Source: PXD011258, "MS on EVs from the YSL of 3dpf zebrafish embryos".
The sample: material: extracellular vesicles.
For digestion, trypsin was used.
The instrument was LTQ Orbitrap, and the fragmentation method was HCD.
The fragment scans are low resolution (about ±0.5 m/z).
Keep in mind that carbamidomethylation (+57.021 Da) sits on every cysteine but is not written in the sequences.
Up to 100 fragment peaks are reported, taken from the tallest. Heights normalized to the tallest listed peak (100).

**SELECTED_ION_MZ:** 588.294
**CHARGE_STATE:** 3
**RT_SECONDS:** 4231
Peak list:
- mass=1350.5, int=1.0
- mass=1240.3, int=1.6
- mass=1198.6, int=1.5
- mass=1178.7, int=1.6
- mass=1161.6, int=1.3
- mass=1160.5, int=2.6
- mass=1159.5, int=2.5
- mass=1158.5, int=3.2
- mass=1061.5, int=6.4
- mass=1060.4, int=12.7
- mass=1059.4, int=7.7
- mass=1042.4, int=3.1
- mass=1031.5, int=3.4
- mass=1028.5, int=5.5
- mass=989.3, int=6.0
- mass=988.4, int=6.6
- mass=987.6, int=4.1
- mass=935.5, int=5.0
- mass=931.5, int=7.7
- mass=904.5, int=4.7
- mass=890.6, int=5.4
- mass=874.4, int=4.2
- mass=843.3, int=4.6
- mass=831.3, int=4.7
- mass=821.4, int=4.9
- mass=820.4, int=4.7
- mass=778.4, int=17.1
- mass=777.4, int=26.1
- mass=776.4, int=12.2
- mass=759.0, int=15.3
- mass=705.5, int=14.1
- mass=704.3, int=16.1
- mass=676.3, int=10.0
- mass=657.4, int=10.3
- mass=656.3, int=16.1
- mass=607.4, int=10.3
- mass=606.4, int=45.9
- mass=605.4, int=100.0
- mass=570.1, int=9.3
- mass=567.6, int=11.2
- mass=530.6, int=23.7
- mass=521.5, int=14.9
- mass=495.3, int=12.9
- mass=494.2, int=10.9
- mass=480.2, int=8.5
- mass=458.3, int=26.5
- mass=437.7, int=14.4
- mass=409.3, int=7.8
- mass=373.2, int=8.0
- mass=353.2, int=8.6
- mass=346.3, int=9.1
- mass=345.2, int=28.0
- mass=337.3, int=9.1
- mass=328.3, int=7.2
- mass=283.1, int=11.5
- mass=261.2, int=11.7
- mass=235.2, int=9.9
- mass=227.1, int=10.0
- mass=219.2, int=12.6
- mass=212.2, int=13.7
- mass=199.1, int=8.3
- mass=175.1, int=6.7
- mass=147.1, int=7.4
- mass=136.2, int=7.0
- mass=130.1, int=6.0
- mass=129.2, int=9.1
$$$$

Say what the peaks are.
{"y1+ +R": 175.1, "y3+ +VA": 345.2, "y4+ +I": 458.3, "y5+ +F": 605.4, "y6+ +V": 704.3, "b3+ +NTH": 353.2, "b5+ +CY": 676.3, "b6+ +T": 777.4, "b7+ +P": 874.4, "b7++": 437.7, "b8+ +N": 988.4, "b9+ +A": 1059.4, "b9++": 530.6, "b10+ +V": 1158.5, "y3-NH3+": 328.3, "b2-NH3+": 199.1, "b9-NH3+": 1042.4, "Y immonium": 136.2, "y5+ 13C": 606.4, "b6+ 13C": 778.4, "b10+ 13C": 1159.5}

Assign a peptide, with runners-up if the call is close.
NTHCYTPNAVFIVAR
Match confidence: firm
Not ruled out: n/a

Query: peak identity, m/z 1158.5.
The annotation at m/z 1158.5 is b10+, which stands for the first 10 residues (NTHCYTPNAV), charge 1+.

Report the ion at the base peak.
The identity of the m/z 605.4 peak is y5+: the last 5 residues (FIVAR), charge 1+.

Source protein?
L-rhamnose-binding lectin ELEL-1-like (si:dkeyp-98a7.7, A0AC58IHW5), residues 75 to 89 (shared; other genes: 1).